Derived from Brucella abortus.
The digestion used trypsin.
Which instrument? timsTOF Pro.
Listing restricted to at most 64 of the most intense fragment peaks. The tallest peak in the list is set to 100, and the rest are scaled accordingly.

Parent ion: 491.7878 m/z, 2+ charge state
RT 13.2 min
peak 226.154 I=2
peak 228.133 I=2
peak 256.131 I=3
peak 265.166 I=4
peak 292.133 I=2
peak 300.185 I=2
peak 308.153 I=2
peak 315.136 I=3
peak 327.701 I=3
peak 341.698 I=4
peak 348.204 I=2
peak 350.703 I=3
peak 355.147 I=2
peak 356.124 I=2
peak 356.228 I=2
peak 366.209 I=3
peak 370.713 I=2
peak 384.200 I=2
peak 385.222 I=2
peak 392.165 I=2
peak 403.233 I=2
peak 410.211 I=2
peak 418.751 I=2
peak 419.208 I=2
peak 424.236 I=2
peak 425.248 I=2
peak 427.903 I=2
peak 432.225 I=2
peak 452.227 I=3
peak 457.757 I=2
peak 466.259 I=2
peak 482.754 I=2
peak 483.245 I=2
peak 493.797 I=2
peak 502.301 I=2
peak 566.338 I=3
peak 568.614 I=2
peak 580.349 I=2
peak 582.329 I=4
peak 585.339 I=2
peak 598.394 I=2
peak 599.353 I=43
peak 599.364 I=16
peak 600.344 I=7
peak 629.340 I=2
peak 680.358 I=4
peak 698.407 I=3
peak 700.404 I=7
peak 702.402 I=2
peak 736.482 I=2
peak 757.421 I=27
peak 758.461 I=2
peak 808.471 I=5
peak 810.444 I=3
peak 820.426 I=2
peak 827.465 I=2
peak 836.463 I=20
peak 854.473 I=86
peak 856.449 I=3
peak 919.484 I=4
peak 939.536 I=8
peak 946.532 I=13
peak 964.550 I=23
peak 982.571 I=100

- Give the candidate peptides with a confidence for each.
  #1 KPGTPVLDR [99%]

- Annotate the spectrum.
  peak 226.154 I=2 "b2"
peak 228.133 I=2 "?"
peak 256.131 I=3 "internal-PGT"
peak 265.166 I=4 "b3-H2O"
peak 292.133 I=2 "?"
peak 300.185 I=2 "?"
peak 308.153 I=2 "?"
peak 315.136 I=3 "?"
peak 327.701 I=3 "?"
peak 341.698 I=4 "y6-H2O²⁺"
peak 348.204 I=2 "?"
peak 350.703 I=3 "y6²⁺"
peak 355.147 I=2 "?"
peak 356.124 I=2 "?"
peak 356.228 I=2 "?"
peak 366.209 I=3 "b4-H2O"
peak 370.713 I=2 "?"
peak 384.200 I=2 "?"
peak 385.222 I=2 "y3-H2O"
peak 392.165 I=2 "?"
peak 403.233 I=2 "y3"
peak 410.211 I=2 "?"
peak 418.751 I=2 "?"
peak 419.208 I=2 "?"
peak 424.236 I=2 "?"
peak 425.248 I=2 "?"
peak 427.903 I=2 "?"
peak 432.225 I=2 "?"
peak 452.227 I=3 "?"
peak 457.757 I=2 "?"
peak 466.259 I=2 "?"
peak 482.754 I=2 "?"
peak 483.245 I=2 "?"
peak 493.797 I=2 "?"
peak 502.301 I=2 "y4"
peak 566.338 I=3 "?"
peak 568.614 I=2 "?"
peak 580.349 I=2 "b6"
peak 582.329 I=4 "y5-NH3"
peak 585.339 I=2 "?"
peak 598.394 I=2 "?"
peak 599.353 I=43 "y5"
peak 599.364 I=16 "?"
peak 600.344 I=7 "?"
peak 629.340 I=2 "?"
peak 680.358 I=4 "?"
peak 698.407 I=3 "?"
peak 700.404 I=7 "y6"
peak 702.402 I=2 "?"
peak 736.482 I=2 "?"
peak 757.421 I=27 "y7"
peak 758.461 I=2 "?"
peak 808.471 I=5 "b8"
peak 810.444 I=3 "?"
peak 820.426 I=2 "?"
peak 827.465 I=2 "?"
peak 836.463 I=20 "y8-H2O"
peak 854.473 I=86 "y8"
peak 856.449 I=3 "?"
peak 919.484 I=4 "?"
peak 939.536 I=8 "?"
peak 946.532 I=13 "?"
peak 964.550 I=23 "?"
peak 982.571 I=100 "precursor"

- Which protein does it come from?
  histidinol-phosphate transaminase (BruAb1_0653, Q57EA6), residues 332 to 340.

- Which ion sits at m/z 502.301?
  The signal at m/z 502.301 is annotated y4: the last 4 residues (VLDR), charge 1+.